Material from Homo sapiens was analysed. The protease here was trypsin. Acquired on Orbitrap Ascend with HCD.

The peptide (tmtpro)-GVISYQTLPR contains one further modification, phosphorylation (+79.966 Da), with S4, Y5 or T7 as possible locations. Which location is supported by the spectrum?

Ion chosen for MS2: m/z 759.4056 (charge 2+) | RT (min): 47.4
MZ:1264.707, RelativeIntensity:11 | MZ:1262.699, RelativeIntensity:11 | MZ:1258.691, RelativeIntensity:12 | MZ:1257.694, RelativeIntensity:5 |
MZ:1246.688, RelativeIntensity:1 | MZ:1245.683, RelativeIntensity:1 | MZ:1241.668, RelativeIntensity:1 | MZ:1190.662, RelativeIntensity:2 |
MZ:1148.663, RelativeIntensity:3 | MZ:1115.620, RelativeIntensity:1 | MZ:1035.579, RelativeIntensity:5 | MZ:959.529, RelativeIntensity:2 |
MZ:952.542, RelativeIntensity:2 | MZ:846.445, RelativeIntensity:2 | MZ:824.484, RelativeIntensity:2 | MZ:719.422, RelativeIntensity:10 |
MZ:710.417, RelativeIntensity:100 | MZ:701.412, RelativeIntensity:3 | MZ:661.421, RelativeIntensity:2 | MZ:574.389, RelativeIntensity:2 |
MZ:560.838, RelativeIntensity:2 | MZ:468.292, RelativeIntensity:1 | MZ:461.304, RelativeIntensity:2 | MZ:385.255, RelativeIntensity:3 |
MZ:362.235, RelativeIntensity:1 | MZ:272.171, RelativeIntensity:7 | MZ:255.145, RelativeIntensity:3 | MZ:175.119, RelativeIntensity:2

The peptide is (tmtpro)-GVISYQT(ph)LPR, with the modification on T7. Ion evidence (b(5) at 824.484 and b(6) at 952.542) fits T7, not Y5. It is T7, and not S4, that fits b(4) at 661.421, b(5) at 824.484 and b(6) at 952.542.

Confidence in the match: confident, 99%
Matched peaks: 175.119 = y(1), 272.171 = y(2), 385.255 = y(3), 362.235 = b(1), 461.304 = b(2), 574.389 = b(3), 661.421 = b(4), 824.484 = b(5), 952.542 = b(6), 255.145 = y(2)-NH3, 468.292 = y(4)-H3PO4, 846.445 = y(7)-H3PO4, 959.529 = y(8)-H3PO4, 1035.579 = b(7)-H3PO4, 1148.663 = b(8)-H3PO4, 710.417 = precursor-H3PO4++